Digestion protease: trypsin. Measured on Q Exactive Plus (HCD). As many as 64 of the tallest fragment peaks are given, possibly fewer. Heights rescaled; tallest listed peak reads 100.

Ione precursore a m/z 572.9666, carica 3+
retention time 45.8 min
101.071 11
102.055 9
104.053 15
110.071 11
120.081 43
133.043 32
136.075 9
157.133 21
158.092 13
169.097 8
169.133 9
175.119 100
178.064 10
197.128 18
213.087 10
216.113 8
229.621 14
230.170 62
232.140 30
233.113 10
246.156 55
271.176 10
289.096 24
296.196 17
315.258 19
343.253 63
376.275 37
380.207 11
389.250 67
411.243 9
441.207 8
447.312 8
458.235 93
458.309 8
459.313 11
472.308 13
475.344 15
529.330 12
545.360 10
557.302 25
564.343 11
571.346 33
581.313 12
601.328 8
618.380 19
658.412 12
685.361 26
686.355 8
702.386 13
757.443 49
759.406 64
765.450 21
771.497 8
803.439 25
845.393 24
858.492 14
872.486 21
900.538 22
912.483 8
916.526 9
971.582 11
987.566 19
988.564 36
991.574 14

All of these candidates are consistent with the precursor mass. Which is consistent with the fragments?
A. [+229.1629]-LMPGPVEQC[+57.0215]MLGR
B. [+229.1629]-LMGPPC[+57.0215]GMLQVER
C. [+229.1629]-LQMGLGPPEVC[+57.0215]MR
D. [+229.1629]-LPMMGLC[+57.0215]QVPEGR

Answer: D

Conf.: confident
Labelled peaks:
* 101.071 = imm Q
* 102.055 = imm E
* 104.053 = imm M
* 133.043 = imm C(cam)
* 158.092 = y1-NH3+
* 175.119 = y1+
* 229.621 = y4++
* 230.170 = whole tag
* 232.140 = y2+
* 315.258 = a1+
* 343.253 = b1+
* 441.207 = y4-NH3+
* 458.235 = y4+
* 557.302 = y5+
* 571.346 = b3+
* 685.361 = y6+
* 702.386 = b4+
* 759.406 = b5+
* 845.393 = y7+
* 872.486 = b6+